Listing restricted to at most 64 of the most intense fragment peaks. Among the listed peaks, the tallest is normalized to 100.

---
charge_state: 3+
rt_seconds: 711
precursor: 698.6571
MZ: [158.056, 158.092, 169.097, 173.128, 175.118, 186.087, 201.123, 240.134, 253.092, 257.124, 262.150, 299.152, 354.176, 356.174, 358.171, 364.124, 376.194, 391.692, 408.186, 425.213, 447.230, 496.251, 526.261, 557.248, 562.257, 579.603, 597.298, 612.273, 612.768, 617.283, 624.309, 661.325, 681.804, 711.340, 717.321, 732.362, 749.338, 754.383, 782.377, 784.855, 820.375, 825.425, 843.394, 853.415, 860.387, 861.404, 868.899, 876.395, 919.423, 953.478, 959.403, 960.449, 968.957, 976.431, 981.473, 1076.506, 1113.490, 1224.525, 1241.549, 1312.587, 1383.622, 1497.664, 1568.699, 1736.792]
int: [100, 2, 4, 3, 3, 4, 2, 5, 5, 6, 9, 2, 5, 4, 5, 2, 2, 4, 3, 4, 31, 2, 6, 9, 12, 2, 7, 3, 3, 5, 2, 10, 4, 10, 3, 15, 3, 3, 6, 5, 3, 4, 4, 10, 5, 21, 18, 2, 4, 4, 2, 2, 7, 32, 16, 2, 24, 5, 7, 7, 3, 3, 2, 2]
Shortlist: {"ETENGSFRVTSSSSQFSSR at M+1": 0.75, "something else": 0.25}
Peak annotations: {"175.118": "y1", "262.150": "y2", "496.251": "y4", "624.309": "y5", "711.340": "y6", "356.174": "y6 2+", "158.092": "y1-NH3"}

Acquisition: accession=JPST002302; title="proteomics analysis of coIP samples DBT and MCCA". Species: Mus musculus. The sample: genotype: wild type; treatment: IgG control pull-down. Proteolytic enzyme: trypsin. Which instrument and fragmentation? Q Exactive and HCD.